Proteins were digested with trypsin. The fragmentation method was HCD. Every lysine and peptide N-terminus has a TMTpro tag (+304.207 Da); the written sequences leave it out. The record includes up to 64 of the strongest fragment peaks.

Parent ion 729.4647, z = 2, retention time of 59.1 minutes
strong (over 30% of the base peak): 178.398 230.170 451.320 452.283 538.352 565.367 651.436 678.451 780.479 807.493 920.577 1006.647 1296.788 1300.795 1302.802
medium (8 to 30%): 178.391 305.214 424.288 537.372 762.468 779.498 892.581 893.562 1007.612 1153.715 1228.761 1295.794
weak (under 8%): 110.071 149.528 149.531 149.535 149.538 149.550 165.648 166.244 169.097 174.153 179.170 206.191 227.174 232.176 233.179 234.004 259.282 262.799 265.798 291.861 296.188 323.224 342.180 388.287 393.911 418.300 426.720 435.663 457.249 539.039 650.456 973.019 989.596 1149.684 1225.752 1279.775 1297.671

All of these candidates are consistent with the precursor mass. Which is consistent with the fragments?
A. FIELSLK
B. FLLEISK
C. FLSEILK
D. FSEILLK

Option B, FLLEISK. Compare the matched b and y ions: 8 for A, 12 for B, 6 for C and 4 for D.

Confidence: 0.98
What each peak is: {"internal-LL": 227.174, "intact tag": 305.214, "a1": 424.288, "y1": 451.320, "b1": 452.283, "a2": 537.372, "y2": 538.352, "b2": 565.367, "a3": 650.456, "y3": 651.436, "b3": 678.451, "y4-H2O": 762.468, "a4": 779.498, "y4": 780.479, "b4": 807.493, "a5": 892.581, "y5": 893.562, "b5": 920.577, "b6-H2O": 989.596, "y6": 1006.647, "b6": 1007.612}